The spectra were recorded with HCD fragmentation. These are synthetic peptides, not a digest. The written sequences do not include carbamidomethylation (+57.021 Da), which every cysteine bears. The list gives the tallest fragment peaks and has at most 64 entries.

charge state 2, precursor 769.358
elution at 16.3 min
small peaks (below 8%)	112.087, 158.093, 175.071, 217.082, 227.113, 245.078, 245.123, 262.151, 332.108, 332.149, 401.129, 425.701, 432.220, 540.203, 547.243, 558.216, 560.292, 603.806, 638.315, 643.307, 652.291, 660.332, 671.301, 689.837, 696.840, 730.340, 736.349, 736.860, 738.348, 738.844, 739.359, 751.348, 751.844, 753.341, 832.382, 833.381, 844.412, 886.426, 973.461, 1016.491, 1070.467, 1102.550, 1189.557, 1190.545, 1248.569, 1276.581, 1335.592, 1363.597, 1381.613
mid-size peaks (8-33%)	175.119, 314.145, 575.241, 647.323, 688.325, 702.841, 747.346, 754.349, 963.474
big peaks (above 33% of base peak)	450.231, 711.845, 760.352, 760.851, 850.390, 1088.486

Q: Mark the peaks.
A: 175.119 [y1] | 262.151 [y2] | 450.231 [y4] | 652.291 [y6] | 753.341 [y7] | 850.390 [y8] | 425.701 [y8++] | 963.474 [y9] | 560.292 [y10++] | 603.806 [y11++] | 647.323 [y12++] | 711.845 [y13++] | 245.078 [b2] | 332.108 [b3] | 575.241 [b5] | 688.325 [b6] | 886.426 [b8] | 973.461 [b9] | 1088.486 [b10] | 1363.597 [b13] | 158.093 [y1-NH3] | 245.123 [y2-NH3] | 432.220 [y4-H2O] | 547.243 [y5-H2O] | 832.382 [y8-H2O] | 1102.550 [y10-NH3] | 638.315 [y12-H2O++] | 702.841 [y13-H2O++] | 401.129 [b4-H2O] | 558.216 [b5-NH3] | 671.301 [b6-NH3] | 1070.467 [b10-H2O] | 217.082 [a2] | 660.332 [a6] | 760.352 [prec-H2O++] | 760.851 [prec-NH3++] | 175.071 [SS internal] | 112.087 [immonium R-NH3]

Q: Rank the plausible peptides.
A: DESSRIPTSDTSSR
Estimated confidence: firm
Other candidates: n/a